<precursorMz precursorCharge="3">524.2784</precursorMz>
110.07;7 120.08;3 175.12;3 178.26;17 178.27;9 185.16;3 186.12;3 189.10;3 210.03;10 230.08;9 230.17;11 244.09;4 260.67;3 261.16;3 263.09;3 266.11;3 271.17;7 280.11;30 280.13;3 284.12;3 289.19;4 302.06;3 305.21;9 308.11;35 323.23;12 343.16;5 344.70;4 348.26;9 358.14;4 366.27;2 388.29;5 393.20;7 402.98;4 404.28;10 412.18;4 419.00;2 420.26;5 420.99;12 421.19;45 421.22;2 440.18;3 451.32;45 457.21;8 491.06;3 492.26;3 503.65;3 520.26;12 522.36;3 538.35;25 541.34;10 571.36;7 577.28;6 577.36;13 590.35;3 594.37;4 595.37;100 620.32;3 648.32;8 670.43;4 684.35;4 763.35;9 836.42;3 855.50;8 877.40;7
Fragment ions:
y3	595.37
b3	421.19
y1	451.32
b2	308.11
a2	280.11
y2	538.35
y3-18	577.36
b4	520.26
int(DN)	230.08
b7	763.35
intact tag	305.21
b6	648.32
a3	393.20
b8	877.40
b5	577.28
int(VGAD)	343.16
int(GAD)	244.09
int(GADN)	358.14
y3-18^2+	289.19
a4	492.26
imm F	120.08
int(FI)	261.16
a6	620.32
y2-18^2+	260.67
Putative peptide: C[Carbamidomethyl]FIVGADNVGSK[TMTpro]
Confidence: 0.99
Calculated monoisotopic mass: 1569.8146 Da; Matched intensity: 64%; Cleavages seen: 10 of 11; Source protein: Large ribosomal subunit protein uL10 (Rplp0, P14869); Species: Mus musculus; Observed mass: 1569.813 Da; Stretches of unproven order: C1-F2

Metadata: Sample organism: Mus musculus. Protein digestion was performed with trypsin. Instrument: Orbitrap Fusion Lumos; fragmentation: HCD.